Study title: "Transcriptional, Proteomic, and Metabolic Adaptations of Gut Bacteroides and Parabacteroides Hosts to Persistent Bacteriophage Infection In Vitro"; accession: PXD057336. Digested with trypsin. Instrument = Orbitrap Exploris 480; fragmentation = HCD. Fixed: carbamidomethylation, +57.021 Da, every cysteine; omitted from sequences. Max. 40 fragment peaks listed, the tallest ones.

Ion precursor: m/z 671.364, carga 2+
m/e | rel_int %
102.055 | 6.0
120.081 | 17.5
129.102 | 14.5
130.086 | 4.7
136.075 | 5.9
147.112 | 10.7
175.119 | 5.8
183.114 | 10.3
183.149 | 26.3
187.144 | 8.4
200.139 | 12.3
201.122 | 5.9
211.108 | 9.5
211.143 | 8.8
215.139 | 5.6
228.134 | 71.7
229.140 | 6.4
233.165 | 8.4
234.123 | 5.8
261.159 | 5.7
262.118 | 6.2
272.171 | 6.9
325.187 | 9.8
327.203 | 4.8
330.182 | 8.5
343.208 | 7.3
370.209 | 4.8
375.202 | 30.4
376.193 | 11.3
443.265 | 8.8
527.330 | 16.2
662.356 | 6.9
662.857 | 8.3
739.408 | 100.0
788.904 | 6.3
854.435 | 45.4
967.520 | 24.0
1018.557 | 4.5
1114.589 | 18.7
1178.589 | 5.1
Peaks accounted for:
| m/z | ion |
|---|---|
| 175.119 | y1 +R |
| 272.171 | y2 +P |
| 343.208 | y3 +A |
| 527.330 | y5 +AL |
| 739.408 | y7 +PD |
| 370.209 | y7 2+ |
| 854.435 | y8 +D |
| 967.520 | y9 +L |
| 1114.589 | y10 +F |
| 228.134 | b2 +LN |
| 375.202 | b3 +F |
| 211.108 | b2-NH3 |
| 200.139 | a2 |
| 662.356 | parent-H2O 2+ |
| 233.165 | FL-CO internal |
| 234.123 | NF-CO internal |
| 261.159 | FL internal |
| 262.118 | NF internal |
| 120.081 | imm. F |
| 662.857 | parent-H2O 2+ iso1 |
Putative IDs:
- LNFLDPDALAPR - very high, 99%
Elemental formula: C61H96N16O18; Explained intensity: 70%; Cleavages seen: 8 of 11; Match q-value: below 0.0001